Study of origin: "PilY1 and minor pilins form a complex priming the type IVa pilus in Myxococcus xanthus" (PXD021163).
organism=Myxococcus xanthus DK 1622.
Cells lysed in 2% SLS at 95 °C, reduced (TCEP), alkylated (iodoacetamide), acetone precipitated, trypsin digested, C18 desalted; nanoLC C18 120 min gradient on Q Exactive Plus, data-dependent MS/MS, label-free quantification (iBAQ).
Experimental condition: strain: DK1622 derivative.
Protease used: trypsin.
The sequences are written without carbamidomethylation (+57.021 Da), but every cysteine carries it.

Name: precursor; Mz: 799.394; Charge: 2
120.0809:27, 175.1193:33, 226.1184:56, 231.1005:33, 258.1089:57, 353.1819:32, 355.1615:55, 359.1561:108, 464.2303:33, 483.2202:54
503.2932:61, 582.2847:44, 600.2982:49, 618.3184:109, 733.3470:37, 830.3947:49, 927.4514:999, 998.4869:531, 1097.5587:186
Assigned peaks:
927.4514	y8
998.4869	y9
1097.5587	y10
618.3184	y5
359.1561	internal TEQ
503.2932	y4
258.1089	internal EQ
226.1184	b3-H2O
355.1615	b4-H2O
483.2202	b5-H2O
600.2982	b6
830.3947	y7
582.2847	b6-H2O
733.3470	y6
464.2303	y8^2
175.1193	y1
Interpretation: AATEQVAPPDDQTVR (prob. 0.99)
Bonds covered: 8 of 14 | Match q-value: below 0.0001 | Organism: Myxococcus xanthus | Neutral mass: 1596.773 Da | Residues whose order the peaks leave open: A1-Q5, Q12-V14